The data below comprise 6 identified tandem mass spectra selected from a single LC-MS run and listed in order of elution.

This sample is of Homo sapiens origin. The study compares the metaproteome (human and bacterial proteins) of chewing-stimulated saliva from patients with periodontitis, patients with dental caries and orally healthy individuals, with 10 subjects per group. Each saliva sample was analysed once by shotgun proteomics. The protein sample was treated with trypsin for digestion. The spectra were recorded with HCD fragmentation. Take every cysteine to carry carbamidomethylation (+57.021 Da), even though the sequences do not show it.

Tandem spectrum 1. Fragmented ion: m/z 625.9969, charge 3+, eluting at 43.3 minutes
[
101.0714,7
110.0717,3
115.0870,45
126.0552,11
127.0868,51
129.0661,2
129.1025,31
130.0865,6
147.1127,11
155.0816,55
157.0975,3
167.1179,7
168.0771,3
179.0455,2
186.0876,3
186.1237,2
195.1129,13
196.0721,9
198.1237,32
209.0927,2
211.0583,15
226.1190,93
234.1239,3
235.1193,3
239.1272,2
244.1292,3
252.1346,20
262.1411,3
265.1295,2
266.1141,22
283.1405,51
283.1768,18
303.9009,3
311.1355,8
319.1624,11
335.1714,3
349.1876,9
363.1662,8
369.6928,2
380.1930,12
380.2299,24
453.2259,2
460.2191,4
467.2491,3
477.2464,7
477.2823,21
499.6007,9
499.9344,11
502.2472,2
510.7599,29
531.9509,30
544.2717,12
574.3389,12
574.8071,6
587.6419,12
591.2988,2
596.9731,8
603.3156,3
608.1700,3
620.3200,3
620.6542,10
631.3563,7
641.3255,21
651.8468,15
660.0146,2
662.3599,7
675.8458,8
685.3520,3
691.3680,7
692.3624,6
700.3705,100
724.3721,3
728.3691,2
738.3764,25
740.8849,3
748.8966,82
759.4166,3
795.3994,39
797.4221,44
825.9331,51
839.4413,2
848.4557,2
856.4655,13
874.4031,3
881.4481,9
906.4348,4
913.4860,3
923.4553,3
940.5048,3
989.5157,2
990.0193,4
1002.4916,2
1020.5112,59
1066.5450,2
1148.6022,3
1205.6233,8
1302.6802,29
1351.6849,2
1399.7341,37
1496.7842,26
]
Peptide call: PQGPPPPGKPQGPPPQGDK
Assignment confidence: 0.99
Intensity explained: 84% | Measured neutral mass: 1874.969 Da
Ions assigned: 101.0714: Imm-Q, 127.0868: int. GP-CO, 129.1025: y1-H2O+, 130.0865: y1-NH3+, 147.1127: y1+, 155.0816: int. GP, 167.1179: int. PP-CO, 186.0876: int. QG, 186.1237: int. GK, 195.1129: int. PP, 198.1237: a2+, 209.0927: b2-NH3+, 226.1190: b2+, 244.1292: y2-H2O+, 252.1346: int. GPP, 262.1411: y2+, 265.1295: b3-H2O+, 266.1141: b3-NH3+, 283.1405: b3+, 283.1768: int. PGK, 319.1624: y3+, 349.1876: int. GPPP, 363.1662: b4-NH3+, 369.6928: y7++, 380.1930: b4+, 380.2299: int. PPGK, 453.2259: y9-H2O++, 460.2191: b5-NH3+, 477.2464: b5+, 477.2823: int. PPPGK, 502.2472: y10-NH3++, 510.7599: y10++, 531.9509: y16+++, 544.2717: y5+, 574.3389: int. PPPPGK, 574.8071: y11++, 603.3156: y12++, 620.3200: precursor-NH3+++, 641.3255: y6+, 651.8468: y13++, 691.3680: y14-H2O++, 700.3705: y14++, 728.3691: b8+, 738.3764: y7+, 748.8966: y15++, 795.3994: y8+, 797.4221: y16++, 825.9331: y17++, 839.4413: b9-NH3+, 856.4655: b9+, 881.4481: y18-NH3++, 906.4348: y9-NH3+, 923.4553: y9+, 1002.4916: y10-H2O+, 1020.5112: y10+, 1148.6022: y11+, 1205.6233: y12+, 1302.6802: y13+, 1399.7341: y14+, 1496.7842: y15+

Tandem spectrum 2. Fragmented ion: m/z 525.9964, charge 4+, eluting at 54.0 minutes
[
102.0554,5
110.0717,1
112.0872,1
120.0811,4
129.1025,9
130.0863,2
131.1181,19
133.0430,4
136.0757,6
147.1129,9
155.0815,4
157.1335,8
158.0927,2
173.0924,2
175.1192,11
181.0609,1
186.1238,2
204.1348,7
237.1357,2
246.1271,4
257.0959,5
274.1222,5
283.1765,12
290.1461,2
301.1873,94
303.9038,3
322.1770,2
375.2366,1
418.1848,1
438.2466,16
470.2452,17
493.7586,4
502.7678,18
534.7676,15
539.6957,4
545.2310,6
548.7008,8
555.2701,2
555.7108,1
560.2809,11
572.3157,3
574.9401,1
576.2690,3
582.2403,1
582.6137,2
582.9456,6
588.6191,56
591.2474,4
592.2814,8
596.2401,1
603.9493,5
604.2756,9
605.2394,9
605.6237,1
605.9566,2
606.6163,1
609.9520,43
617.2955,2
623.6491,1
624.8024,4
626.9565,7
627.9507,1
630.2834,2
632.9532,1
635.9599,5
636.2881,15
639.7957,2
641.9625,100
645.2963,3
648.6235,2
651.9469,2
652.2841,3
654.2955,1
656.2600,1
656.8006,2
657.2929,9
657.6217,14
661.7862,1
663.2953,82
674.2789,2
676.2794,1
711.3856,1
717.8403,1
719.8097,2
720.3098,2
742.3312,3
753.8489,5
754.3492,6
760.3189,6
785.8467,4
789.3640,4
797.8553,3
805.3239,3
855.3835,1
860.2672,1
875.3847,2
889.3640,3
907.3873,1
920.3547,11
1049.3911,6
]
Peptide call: LCTRSGNEDEFRNM(ox)VTR
Assignment confidence: 0.99
Intensity explained: 35% | Measured neutral mass: 2099.956 Da
Ions assigned: 102.0554: Imm-E, 112.0872: Imm-R-NH3, 120.0811: Imm-F, 133.0430: Imm-C(cam), 158.0927: y1-NH3+, 175.1192: y1+, 246.1271: a2+, 274.1222: b2+, 375.2366: y3+, 418.1848: int. CTR, 438.2466: y7-CH4SO++, 470.2452: y7++, 502.7678: y8-CH4SO++, 534.7676: y8++, 560.2809: y9-CH4SO++, 572.3157: y5-CH4SO+, 576.2690: y14+++, 592.2814: y9++, 609.9520: y15+++, 624.8024: y10-CH4SO++, 656.8006: y10++, 663.2953: y16+++, 742.3312: y12++, 753.8489: y13-CH4SO++, 754.3492: y13-CH4SO++ iso1, 785.8467: y13++, 789.3640: b7+, 855.3835: y14-NH3++

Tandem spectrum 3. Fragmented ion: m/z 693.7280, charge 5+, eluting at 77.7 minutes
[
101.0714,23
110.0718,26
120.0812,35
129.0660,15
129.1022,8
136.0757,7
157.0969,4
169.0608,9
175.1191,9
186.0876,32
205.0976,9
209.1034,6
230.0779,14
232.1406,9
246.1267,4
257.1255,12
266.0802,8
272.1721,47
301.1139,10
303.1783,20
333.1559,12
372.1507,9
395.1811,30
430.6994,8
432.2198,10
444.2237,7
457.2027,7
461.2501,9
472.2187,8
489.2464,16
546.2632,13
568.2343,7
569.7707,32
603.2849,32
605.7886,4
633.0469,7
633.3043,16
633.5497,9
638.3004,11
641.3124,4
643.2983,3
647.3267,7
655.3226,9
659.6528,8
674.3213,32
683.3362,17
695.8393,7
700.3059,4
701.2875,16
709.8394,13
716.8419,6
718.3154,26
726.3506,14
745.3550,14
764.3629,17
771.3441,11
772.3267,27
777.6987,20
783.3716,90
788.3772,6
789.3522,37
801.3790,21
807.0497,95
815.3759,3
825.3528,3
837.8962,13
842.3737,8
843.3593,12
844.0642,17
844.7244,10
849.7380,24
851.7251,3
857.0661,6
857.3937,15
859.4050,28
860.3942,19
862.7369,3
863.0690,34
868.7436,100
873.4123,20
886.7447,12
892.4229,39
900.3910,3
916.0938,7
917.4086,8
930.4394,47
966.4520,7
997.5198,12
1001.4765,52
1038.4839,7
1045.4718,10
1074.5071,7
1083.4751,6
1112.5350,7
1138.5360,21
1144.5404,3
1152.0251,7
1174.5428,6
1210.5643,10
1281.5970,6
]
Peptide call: FGQGVDNAAGQAGNEAGRFGQGVHHAAGQAGNEAGR isolated at M+1
Assignment confidence: 0.90
Intensity explained: 72% | Measured neutral mass: 3463.604 Da (M+1 peak)
Ions assigned: 101.0714: Imm-Q, 110.0718: Imm-H, 120.0812: Imm-F, 129.0660: int. AG, 129.1022: int. GV-CO, 157.0969: int. GV, 175.1191: y1+, 186.0876: int. GQ, 205.0976: b2+, 209.1034: int. HA, 230.0779: int. DN, 232.1406: y2+, 257.1255: int. NAA, 301.1139: int. DNA, 303.1783: y3+, 333.1559: b3+, 372.1507: int. DNAA, 432.2198: y4+, 461.2501: a5+, 472.2187: b5-NH3+, 489.2464: b5+, 546.2632: y5+, 569.7707: y12++, 603.2849: y6+, 638.3004: y13++, 659.6528: y20+++, 674.3213: y7+, 683.3362: y21+++, 700.3059: b7-H2O+, 701.2875: b7-NH3+, 718.3154: b7+, 726.3506: y22+++, 764.3629: y23+++, 771.3441: b8-H2O+, 772.3267: b8-NH3+, 783.3716: y24+++, 789.3522: b8+, 807.0497: y25+++, 842.3737: b9-H2O+, 843.3593: b9-NH3+, 849.7380: y26+++, 859.4050: y9+, 860.3942: b9+, 868.7436: y27+++, 873.4123: y18-H2O++, 892.4229: y28+++, 900.3910: b10-NH3+, 916.0938: y29+++, 917.4086: b10+, 930.4394: y10+, 1001.4765: y11+, 1045.4718: b11+, 1138.5360: y12+, 1174.5428: y24++

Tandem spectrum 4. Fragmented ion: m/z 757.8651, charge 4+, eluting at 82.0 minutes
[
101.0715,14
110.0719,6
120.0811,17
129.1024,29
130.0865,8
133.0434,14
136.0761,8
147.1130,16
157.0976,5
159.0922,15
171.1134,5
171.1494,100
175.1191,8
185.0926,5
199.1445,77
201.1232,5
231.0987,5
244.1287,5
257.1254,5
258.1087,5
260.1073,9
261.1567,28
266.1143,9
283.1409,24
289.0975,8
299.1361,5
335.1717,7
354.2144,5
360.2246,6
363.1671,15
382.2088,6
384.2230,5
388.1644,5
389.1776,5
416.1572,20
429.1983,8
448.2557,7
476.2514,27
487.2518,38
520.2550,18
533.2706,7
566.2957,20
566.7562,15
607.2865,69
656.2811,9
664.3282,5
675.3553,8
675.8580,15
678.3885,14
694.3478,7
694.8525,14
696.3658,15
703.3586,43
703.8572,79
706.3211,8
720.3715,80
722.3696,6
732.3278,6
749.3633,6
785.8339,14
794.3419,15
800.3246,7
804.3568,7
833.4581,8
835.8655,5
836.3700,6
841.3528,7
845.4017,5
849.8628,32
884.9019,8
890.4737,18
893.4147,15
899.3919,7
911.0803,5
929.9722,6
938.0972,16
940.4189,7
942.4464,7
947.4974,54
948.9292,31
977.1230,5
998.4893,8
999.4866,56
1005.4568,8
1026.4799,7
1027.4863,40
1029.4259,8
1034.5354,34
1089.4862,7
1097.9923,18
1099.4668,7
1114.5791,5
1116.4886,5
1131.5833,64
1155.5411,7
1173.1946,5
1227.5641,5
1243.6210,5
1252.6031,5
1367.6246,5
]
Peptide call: VVVCQEHSCKPGQVCQPSGGILSCVNK isolated at M+1
Assignment confidence: 0.90
Intensity explained: 52% | Measured neutral mass: 3027.431 Da (M+1 peak)
Ions assigned: 101.0715: Imm-Q, 110.0719: Imm-H, 129.1024: y1-H2O+, 130.0865: y1-NH3+, 133.0434: Imm-C(cam), 147.1130: y1+, 157.0976: int. PS-CO, 171.1134: int. GI, 171.1494: a2+, 185.0926: int. PS, 199.1445: b2+, 201.1232: int. LS, 244.1287: y2-NH3+, 258.1087: int. QE, 260.1073: int. VC, 261.1567: y2+, 283.1409: int. PGQ, 289.0975: int. CQ, 299.1361: int. PSGG, 360.2246: y3+, 382.2088: int. PGQV, 388.1644: int. VCQ, 520.2550: y4+, 566.2957: y11++, 607.2865: y5+, 720.3715: y6+, 732.3278: b20+++, 833.4581: y7+, 884.9019: b15++, 890.4737: y8+, 940.4189: b16-NH3++, 947.4974: y9+, 948.9292: b16++, 1034.5354: y10+, 1089.4862: b20-NH3++, 1097.9923: b20++, 1099.4668: b9+, 1131.5833: y11+, 1227.5641: b10+

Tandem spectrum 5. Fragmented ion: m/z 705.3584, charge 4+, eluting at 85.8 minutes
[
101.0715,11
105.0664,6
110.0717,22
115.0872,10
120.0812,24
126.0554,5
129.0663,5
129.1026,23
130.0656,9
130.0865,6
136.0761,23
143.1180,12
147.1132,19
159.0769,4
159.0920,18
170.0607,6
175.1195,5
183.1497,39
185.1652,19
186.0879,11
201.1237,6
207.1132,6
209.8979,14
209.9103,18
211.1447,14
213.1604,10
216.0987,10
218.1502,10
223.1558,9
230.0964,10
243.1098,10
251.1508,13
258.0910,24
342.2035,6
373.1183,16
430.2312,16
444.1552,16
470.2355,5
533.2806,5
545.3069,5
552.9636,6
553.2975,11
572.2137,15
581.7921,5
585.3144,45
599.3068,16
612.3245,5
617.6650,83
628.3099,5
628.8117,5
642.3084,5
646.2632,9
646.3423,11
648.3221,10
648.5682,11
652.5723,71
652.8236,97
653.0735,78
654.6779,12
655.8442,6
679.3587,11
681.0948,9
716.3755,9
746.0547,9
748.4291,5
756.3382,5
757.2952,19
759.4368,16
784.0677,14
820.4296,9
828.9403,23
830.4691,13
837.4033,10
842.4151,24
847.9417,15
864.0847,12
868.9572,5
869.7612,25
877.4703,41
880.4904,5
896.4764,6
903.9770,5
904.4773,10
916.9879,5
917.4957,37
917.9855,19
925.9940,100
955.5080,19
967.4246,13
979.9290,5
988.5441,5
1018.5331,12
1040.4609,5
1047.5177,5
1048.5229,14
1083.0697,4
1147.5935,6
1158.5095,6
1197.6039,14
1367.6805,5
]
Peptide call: PLPCDAQGQPPPCNRPGFVTVTRPR isolated at M+1
Assignment confidence: 0.90
Intensity explained: 53% | Measured neutral mass: 2817.404 Da (M+1 peak)
Ions assigned: 101.0715: Imm-Q, 120.0812: Imm-F, 175.1195: y1+, 183.1497: a2+, 211.1447: b2+, 373.1183: int. PCD, 444.1552: int. PCDA, 552.9636: y14+++, 553.2975: y14+++ iso1, 572.2137: int. PCDAQ, 585.3144: y15+++, 617.6650: y16+++, 628.3099: y22++++, 652.5723: y23++++, 652.8236: y23++++ iso1, 653.0735: y23++++ iso2, 679.3587: y18+++, 784.0677: y21+++, 820.4296: y14-NH3++, 828.9403: y14++, 837.4033: y22+++, 868.9572: y15-NH3++, 869.7612: y23+++, 877.4703: y15++, 916.9879: y16-H2O++, 917.4957: y16-H2O++ iso1, 925.9940: y16++, 967.4246: b9+, 1018.5331: y18++

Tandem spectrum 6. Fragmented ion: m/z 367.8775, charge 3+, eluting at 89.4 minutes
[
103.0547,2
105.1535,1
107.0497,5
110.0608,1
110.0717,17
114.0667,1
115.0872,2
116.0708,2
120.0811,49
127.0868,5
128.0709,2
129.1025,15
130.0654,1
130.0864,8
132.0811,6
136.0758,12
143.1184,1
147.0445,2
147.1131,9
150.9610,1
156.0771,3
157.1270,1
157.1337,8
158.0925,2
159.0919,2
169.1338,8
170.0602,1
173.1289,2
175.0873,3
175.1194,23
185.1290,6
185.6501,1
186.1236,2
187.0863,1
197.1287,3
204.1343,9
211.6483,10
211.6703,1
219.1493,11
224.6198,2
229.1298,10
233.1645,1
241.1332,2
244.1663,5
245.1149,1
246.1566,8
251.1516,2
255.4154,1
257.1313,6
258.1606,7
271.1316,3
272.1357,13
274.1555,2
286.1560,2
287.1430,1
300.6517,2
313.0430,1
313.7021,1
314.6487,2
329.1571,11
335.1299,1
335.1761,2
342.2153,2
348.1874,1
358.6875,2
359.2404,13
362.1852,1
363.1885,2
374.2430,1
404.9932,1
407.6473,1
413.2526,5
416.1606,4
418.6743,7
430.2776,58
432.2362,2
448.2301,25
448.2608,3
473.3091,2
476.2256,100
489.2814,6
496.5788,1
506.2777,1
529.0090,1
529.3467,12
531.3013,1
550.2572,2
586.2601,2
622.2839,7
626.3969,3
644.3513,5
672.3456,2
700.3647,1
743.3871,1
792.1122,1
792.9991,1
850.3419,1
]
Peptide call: RN(deam)GFPVALAR
Assignment confidence: 0.99
Intensity explained: 62% | Measured neutral mass: 1100.611 Da
Ions assigned: 120.0811: Imm-F, 156.0771: b3-H2O++, 157.1337: int. AL-CO, 158.0925: y1-NH3+, 169.1338: int. PV-CO, 175.1194: y1+, 185.1290: int. AL, 197.1287: int. PV, 229.1298: y2-NH3+, 246.1566: y2+, 272.1357: b2+, 287.1430: b5++, 313.7021: y6++, 329.1571: b3+, 342.2153: y3-NH3+, 359.2404: y3+, 363.1885: b7-H2O++, 413.2526: y4-NH3+, 430.2776: y4+, 448.2301: a4+, 476.2256: b4+, 529.3467: y5+, 626.3969: y6+, 644.3513: a6+, 672.3456: b6+, 743.3871: b7+